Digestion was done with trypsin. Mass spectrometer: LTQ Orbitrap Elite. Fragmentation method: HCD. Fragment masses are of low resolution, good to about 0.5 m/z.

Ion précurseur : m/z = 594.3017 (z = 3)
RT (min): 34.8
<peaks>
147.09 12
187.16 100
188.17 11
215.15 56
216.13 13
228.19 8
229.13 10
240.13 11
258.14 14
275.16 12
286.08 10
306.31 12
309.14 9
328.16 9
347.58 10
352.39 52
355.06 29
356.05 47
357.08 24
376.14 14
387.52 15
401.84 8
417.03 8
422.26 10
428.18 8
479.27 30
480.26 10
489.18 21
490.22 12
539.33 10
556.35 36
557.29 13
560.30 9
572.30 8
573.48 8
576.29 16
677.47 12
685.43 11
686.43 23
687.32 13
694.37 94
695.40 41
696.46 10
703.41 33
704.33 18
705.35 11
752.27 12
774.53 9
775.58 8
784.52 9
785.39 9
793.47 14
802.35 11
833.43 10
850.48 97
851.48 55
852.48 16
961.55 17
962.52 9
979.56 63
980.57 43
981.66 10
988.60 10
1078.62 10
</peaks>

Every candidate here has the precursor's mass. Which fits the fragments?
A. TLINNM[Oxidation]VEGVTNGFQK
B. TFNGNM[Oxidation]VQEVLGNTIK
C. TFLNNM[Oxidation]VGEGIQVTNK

A, that is, TLINNM[Oxidation]VEGVTNGFQK. b and y ion matches: 19 for A, 1 for B and 1 for C.

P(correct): 99%
Fragment annotation: y1 = 147.09 | a2 = 187.16 | b2 = 215.15 | y4++ = 240.13 | y2-NH3 = 258.14 | y2 = 275.16 | b3 = 328.16 | b6++ = 352.39 | y3 = 422.26 | y4 = 479.27 | y4 isotope = 480.26 | b5-NH3 = 539.33 | b5 = 556.35 | b5 isotope = 557.29 | y5-NH3 = 576.29 | y6 = 694.37 | y6 isotope = 695.40 | b6 = 703.41 | b6 isotope = 704.33 | y7 = 793.47 | b7 = 802.35 | y8-NH3 = 833.43 | y8 = 850.48 | y8 isotope = 851.48 | y9-H2O = 961.55 | y9-H2O isotope = 962.52 | y9 = 979.56 | y9 isotope = 980.57 | b9 = 988.60 | y10 = 1078.62